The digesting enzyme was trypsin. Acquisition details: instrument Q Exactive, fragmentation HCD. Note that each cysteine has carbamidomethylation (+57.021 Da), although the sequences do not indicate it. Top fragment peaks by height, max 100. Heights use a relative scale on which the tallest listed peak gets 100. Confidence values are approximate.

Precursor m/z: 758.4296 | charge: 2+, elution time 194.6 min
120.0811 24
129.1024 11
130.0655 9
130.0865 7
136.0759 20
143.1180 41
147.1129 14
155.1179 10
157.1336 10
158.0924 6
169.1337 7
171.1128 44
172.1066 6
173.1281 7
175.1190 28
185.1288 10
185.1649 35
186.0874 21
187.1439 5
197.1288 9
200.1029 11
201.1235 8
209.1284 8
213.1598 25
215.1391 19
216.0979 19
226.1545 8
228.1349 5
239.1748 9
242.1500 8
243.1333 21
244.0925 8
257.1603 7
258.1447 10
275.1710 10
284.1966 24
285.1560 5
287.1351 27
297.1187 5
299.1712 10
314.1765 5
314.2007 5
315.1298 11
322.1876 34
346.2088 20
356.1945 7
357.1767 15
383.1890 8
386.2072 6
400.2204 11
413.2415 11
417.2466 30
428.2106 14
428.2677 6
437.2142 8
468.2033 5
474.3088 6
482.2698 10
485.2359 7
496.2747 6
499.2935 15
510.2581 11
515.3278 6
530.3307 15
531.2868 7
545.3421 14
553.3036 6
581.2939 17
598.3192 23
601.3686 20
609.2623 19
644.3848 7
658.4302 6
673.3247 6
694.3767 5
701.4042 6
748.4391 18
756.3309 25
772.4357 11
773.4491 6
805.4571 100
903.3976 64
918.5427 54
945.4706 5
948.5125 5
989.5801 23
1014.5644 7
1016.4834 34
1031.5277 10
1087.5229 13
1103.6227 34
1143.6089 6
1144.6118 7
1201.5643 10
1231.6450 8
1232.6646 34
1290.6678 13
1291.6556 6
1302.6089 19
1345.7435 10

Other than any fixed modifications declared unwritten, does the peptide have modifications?
Nope.

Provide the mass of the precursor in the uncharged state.
The expression (m/z − 1.00728) × 2 evaluates to 1514.845 Da.

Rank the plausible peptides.
1. AVIENALGFALAAQK (0.99)

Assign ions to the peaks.
120.0811  imm(F)
129.1024  y1-18
130.0865  y1-17
143.1180  a2
147.1129  y1
157.1336  AL-28 internal
158.0924  NA-28 internal
171.1128  b2
172.1066  AQ-28 internal
185.1288  AL internal
185.1649  VI-28 internal
186.0874  NA internal
200.1029  AQ internal
213.1598  VI internal
215.1391  IE-28 internal
216.0979  EN-28 internal
242.1500  ALG internal
243.1333  IE internal
244.0925  EN internal
257.1603  y2-18
258.1447  y2-17
275.1710  y2
284.1966  b3
297.1187  ENA-18 internal
299.1712  NAL internal
315.1298  ENA internal
346.2088  y3
356.1945  NALG internal
357.1767  IEN internal
400.2204  y4-17
413.2415  b4
417.2466  y4
510.2581  b5-17
530.3307  y5
581.2939  b6-17
598.3192  b6
601.3686  y6
694.3767  b7-17
748.4391  y7
805.4571  y8
918.5427  y9
989.5801  y10
1103.6227  y11
1232.6646  y12
1345.7435  y13

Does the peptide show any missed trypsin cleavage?
None present.

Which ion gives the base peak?
m/z 805.4571 is y8: the last 8 residues (GFALAAQK), charge 1+.

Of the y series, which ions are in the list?
y1, y2, y3, y4, y5, y6, y7, y8, y9, y10, y11, y12 and y13.

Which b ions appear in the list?
b2, b3, b4 and b6.